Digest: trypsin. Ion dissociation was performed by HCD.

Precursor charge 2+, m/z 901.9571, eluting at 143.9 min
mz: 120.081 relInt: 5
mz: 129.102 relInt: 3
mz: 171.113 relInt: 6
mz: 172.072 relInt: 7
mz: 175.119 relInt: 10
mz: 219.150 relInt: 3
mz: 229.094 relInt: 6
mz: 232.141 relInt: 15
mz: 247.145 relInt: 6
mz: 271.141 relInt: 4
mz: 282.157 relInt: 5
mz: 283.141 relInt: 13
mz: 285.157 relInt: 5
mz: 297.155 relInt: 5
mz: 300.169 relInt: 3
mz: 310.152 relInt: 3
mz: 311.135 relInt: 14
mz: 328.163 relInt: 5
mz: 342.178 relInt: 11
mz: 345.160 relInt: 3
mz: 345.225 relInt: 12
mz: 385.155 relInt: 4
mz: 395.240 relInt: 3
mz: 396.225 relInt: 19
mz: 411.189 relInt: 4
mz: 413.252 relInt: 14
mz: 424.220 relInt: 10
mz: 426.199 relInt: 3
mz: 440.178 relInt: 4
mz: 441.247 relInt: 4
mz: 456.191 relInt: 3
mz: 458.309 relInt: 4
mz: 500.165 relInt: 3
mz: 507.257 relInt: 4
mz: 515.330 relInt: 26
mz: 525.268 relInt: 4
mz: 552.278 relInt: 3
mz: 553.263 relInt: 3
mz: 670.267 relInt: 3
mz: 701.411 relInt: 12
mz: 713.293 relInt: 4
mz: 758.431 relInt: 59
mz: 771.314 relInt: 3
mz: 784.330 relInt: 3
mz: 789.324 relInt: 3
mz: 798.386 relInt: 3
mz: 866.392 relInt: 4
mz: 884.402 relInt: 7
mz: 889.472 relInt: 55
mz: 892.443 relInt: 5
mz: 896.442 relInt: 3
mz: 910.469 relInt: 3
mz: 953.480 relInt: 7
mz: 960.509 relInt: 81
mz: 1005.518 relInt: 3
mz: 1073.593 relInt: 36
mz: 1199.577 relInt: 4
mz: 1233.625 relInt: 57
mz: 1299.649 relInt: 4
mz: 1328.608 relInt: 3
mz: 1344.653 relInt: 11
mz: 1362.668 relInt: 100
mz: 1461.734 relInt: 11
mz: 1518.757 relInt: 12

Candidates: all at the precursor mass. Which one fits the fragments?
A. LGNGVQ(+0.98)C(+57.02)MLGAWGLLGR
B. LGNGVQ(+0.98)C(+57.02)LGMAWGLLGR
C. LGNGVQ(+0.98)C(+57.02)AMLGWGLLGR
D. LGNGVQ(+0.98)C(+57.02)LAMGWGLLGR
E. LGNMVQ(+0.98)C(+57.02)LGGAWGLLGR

Answer D: LGNGVQ(+0.98)C(+57.02)LAMGWGLLGR. Counting the matched b and y ions gives 15 for A, 16 for B, 16 for C, 18 for D and 9 for E.

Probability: 0.99
Fragment annotation:
b2	171.11
int(GN)	172.07
y1	175.12
int(GNG)	229.09
y2	232.14
int(NGV)	271.14
b3	285.16
int(GNGV)	328.16
b4	342.18
int(C(+57.02)LA)	345.16
y3	345.23
a5	413.25
b5-NH3	424.22
b5	441.25
y4	458.31
y5	515.33
b6-H2O	552.28
b6-NH3	553.26
y6	701.41
b7-NH3	713.29
y7	758.43
y8	889.47
y9	960.51
y10	1073.59
y11	1233.63
y12	1362.67
y13	1461.73
y14	1518.76